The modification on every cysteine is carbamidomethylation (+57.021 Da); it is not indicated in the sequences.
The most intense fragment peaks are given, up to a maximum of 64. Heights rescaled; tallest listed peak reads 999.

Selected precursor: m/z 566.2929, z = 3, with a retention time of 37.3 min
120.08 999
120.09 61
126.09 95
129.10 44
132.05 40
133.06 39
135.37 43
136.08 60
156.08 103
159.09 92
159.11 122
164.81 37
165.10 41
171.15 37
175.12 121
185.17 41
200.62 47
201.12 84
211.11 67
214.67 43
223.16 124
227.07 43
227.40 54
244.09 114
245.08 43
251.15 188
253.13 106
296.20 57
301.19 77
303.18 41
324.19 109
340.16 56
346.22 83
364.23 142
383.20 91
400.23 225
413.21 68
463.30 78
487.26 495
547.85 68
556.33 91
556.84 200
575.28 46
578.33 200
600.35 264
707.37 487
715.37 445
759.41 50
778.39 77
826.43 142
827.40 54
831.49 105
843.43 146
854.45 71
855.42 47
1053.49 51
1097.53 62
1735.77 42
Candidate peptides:
1) HILVDEFQDISPQR 0.99
Calculated monoisotopic mass: 1695.8580 Da
Error: -0.7 ppm
Matched intensity: 66%
Protein's organism: Escherichia coli
Measured neutral mass: 1695.857 Da
Assignments: 120.08 (imm(F)); 487.26 (y(4)); 707.37 (b(6)); 715.37 (y(6)); 600.35 (y(5)); 400.23 (y(3)); 578.33 (b(5)); 251.15 (b(2)); 843.43 (y(7)); 364.23 (b(3)); 223.16 (a(2)); 175.12 (y(1)); 244.09 (internal-QD); 383.20 (y(3)-17); 201.12 (internal-IS); 346.22 (b(3)-18); 463.30 (b(4)); 854.45 (b(7)); 413.21 (y(7)-18^2+); 1097.53 (b(9)); 200.62 (y(3)^2+); 227.07 (internal-DE-18); 245.08 (internal-DE); 303.18 (y(2))

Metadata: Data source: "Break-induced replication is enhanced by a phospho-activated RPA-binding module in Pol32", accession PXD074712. Species in the dataset: Escherichia coli and Saccharomyces cerevisiae. Digestion enzyme: trypsin. The spectra come from Orbitrap Exploris 480, and fragmentation was by HCD.